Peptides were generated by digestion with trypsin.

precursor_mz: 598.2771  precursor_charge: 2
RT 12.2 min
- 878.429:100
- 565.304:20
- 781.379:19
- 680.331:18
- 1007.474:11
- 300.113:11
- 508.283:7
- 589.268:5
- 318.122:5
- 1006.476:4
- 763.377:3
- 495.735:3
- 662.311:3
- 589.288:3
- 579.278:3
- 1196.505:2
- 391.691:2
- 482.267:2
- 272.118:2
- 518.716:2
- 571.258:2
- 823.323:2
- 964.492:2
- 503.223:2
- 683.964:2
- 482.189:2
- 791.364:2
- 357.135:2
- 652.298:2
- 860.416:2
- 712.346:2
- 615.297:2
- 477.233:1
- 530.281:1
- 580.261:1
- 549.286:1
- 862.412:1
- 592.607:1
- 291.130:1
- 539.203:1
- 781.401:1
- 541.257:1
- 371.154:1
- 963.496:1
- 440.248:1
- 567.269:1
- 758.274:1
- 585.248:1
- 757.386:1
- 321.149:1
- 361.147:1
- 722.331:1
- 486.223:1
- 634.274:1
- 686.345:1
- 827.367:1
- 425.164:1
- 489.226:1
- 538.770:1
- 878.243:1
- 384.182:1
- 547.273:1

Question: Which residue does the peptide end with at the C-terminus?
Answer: Arginine, symbol R.

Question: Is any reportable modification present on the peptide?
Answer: No.

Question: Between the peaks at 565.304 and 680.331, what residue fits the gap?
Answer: The spacing comes out at 115.027. That corresponds to aspartate (D), residue mass 115.027.

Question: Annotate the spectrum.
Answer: y4 = 508.283, y5 = 565.304, y6 = 680.331, y7 = 781.379, y8 = 878.429, y9 = 1007.474, y2-NH3 = 321.149, y8-H2O = 860.416, b3-H2O = 300.113, parent-H2O++ = 589.268, int(PTDG) = 371.154, int(PTDGGI) = 541.257

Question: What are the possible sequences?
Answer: STEPTDGGIYR (prob. 99%)

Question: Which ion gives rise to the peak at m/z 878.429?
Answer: The peak at m/z 878.429 belongs to y8, i.e. the last 8 residues (PTDGGIYR), charge 1+.